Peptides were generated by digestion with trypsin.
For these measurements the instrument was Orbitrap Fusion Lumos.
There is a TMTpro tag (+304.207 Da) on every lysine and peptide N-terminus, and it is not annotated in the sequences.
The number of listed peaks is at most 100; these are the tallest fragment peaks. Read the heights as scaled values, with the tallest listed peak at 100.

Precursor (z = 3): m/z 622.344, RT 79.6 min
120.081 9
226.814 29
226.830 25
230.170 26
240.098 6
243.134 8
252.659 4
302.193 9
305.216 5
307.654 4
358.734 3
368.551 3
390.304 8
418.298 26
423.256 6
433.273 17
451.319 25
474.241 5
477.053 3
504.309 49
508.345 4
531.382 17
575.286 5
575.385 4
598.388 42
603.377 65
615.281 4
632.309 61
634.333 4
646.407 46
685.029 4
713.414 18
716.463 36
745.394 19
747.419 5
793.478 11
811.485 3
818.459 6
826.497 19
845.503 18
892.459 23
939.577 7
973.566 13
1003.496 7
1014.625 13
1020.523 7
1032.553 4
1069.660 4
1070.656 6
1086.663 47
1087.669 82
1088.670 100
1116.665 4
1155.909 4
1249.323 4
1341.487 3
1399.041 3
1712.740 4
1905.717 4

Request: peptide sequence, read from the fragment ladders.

Precursor neutral mass is 1864.010 Da (m/z 622.344, charge state 3+).

y series (read from the C-terminus; start 19.018, water plus a proton):
y 474.241: +455.223 = an unassigned stretch
y 575.286: +101.045 = T
y 632.309: +57.023 = G
y 745.394: +113.085 = L/I
y 892.459: +147.065 = F
y 1020.523: +128.064 = Q
The whole peptide (MH+) lies 844.49 above the last y ion, matching an unassigned stretch

b ions, from the N-terminus, starting at a proton (1.007):
b1 433.273: +432.266 = Q with the terminal +304.21
b2 504.309: +71.036 = A
b3 603.377: +99.068 = V
b4 716.463: +113.086 = L/I
b5 845.503: +129.040 = E
b6 973.566: +128.063 = Q

Combined: QAVLEQFLGT[gap 455.223]. These steps give only the mass of each gap. L is written for L/I.

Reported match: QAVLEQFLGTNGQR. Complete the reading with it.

NGQR accounts for the 455.223 gap (calc. 455.224).
Peptide mass: 1864.013 Da (calculated).

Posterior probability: 99%
Fragment matches: 603.377 = b3; 632.309 = y6; 504.309 = b2; 716.463 = b4; 892.459 = y8; 745.394 = y7; 845.503 = b5; 433.273 = b1; 973.566 = b6; 120.081 = F immonium; 1020.523 = y9; 1003.496 = y9-NH3; 575.286 = y5; 305.216 = whole tag; 474.241 = y4; 575.385 = a3; 307.654 = y6-H2O++; 615.281 = y6-NH3